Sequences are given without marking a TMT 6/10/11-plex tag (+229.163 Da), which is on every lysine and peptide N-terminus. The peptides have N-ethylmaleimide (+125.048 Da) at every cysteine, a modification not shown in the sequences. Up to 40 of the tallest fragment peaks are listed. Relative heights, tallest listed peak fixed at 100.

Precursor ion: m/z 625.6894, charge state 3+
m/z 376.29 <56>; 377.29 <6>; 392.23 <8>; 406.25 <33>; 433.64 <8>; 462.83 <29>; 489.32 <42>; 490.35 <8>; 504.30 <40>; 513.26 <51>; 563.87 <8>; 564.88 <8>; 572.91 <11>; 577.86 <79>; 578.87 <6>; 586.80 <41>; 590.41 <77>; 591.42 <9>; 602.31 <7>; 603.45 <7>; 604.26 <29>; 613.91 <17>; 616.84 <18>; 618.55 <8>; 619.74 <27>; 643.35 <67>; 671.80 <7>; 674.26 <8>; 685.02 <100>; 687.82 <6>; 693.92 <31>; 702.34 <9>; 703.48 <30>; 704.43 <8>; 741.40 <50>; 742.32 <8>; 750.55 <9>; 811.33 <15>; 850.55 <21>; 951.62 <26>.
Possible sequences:
1. ECSHITFLTIK [secure, 99%]
Mods: only the fixed ones
Calculated mass: 1874.0378 Da
Mass error: +4.6 ppm
Intensity explained: 84%
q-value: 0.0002
Protein match: Lysosomal protective protein (Ctsa, P16675)
Location: 437-447
Taxon: Mus musculus
Observed mass: 1874.046 Da
Residues the ladder does not order: E1-S3
Peak identities: 685.02 is b9-H2O++; 577.86 is b7-H2O++; 590.41 is y3; 643.35 is b8++; 376.29 is y1; 513.26 is b6++; 741.40 is b10-H2O++; 489.32 is y2; 586.80 is b7++; 504.30 is b6-H2O++; 406.25 is b4++; 693.92 is b9++; 703.48 is y4; 462.83 is b5++; 619.74 is precursor-H2O+++; 951.62 is y6; 850.55 is y5; 811.33 is b4; 750.55 is b10++; 591.42 is y3 isotope; 490.35 is y2 isotope; 704.43 is y4 isotope; 674.26 is b3; 377.29 is y1 isotope

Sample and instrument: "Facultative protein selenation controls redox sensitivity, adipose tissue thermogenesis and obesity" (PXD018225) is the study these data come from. Derived from Mus musculus. The proteins underwent trypsin digestion. The fragmentation method was CID, and the measurements were made on LTQ Orbitrap Velos. Fragments were measured at unit resolution, so match them within 0.5 m/z.